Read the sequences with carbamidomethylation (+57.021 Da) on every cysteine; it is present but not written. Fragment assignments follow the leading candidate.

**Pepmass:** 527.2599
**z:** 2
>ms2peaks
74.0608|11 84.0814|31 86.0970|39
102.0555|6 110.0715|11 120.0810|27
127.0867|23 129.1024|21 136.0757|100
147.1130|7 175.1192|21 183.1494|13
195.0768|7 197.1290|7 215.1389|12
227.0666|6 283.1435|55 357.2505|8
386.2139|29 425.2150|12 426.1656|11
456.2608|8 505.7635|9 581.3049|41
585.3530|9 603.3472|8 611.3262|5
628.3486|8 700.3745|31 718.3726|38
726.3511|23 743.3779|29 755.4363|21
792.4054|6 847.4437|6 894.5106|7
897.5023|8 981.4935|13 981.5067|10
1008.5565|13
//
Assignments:
y1 175.12
y4 386.21
y6 628.35
y7 743.38
b3 426.17
y6-NH3 611.33
y7-NH3 726.35
a2 283.14
F immonium 120.08
Y immonium 136.08
Possible peptides:
1. YFDAK[+43.0058]GPGR | very likely, 85%
Modifications: carbamylation on K5
Molecular formula: C47H68N14O14
Matched intensity: 41%
Backbone bonds with an ion: 4 of 8
Protein match: Chemotaxis protein methyltransferase 1 (cheR1, O87131)
Protein's organism: Pseudomonas aeruginosa
Neutral mass: 1052.505 Da
Order taken from the database: Y1-F2, A4-K5, G6-G8

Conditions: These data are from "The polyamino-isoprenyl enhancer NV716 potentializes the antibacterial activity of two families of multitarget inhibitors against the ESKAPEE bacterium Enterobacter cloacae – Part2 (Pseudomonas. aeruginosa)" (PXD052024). Species of origin: Pseudomonas aeruginosa BWHPSA046. Sample details: strain: PAO1; material: total cell lysate; extract: streptavidin enrichment of desthiobiotin-clicked proteins. Protein digestion was performed with trypsin. Instrument for these spectra: Q Exactive Plus. The software merged each recognised isotope cluster into one peak at charge 1.